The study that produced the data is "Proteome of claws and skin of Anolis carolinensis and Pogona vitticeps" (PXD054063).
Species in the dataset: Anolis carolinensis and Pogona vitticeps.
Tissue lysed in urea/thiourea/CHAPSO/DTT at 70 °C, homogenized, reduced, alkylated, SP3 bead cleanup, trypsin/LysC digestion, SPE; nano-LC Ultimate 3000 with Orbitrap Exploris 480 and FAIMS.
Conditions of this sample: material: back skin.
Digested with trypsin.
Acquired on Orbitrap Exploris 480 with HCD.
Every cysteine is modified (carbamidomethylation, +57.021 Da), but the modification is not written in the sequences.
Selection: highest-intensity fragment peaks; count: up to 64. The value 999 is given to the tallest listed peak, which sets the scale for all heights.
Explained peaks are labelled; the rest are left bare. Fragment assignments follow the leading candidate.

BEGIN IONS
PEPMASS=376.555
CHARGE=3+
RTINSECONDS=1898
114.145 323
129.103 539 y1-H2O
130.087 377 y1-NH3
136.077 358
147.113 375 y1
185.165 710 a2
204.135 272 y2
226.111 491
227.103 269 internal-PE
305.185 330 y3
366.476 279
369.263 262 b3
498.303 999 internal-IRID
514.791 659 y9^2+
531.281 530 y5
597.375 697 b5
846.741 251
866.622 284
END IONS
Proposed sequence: VIRIDPETGK
Estimated probability: 0.99
Alternative assignments: none in contention
Modified residues: none | Chemical formula: C49H86N14O16 | Monoisotopic mass: 1126.6346 Da | Backbone bonds with an ion: 6 of 9 | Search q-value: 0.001